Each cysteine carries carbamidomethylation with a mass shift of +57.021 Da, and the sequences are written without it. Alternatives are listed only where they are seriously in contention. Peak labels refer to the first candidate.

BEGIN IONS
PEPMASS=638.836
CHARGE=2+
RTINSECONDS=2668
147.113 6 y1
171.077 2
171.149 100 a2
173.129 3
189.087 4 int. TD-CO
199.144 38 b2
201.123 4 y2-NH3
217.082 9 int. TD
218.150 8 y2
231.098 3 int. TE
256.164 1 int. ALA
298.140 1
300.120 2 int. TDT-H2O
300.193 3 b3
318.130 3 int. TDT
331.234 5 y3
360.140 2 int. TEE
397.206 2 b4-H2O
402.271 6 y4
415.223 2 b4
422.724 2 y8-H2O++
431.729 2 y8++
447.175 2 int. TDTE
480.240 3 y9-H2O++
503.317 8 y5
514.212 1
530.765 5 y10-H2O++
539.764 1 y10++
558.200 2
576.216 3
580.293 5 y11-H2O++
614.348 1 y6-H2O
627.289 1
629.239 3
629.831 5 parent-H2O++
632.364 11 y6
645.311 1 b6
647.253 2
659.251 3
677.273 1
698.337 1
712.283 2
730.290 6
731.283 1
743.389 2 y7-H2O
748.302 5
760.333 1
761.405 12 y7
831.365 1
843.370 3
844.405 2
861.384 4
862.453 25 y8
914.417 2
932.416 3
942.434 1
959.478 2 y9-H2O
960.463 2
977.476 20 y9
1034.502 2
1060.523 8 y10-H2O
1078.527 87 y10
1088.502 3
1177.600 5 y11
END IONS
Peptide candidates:
1) VVTDTEETALAK, almost certain, 99%
Chemical formula: C54H93N13O22
Calculated mass: 1275.6558 Da
Explained intensity: 87%
Order taken from the database: none

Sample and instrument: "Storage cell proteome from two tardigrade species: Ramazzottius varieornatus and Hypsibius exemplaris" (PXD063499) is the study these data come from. The study's record names Ramazzottius varieornatus and Hypsibius exemplaris. Sample details: material: storage cells; treatment: starved 48 h. The proteins underwent trypsin digestion. Fragment spectra were generated by HCD and measured on Orbitrap Exploris 480.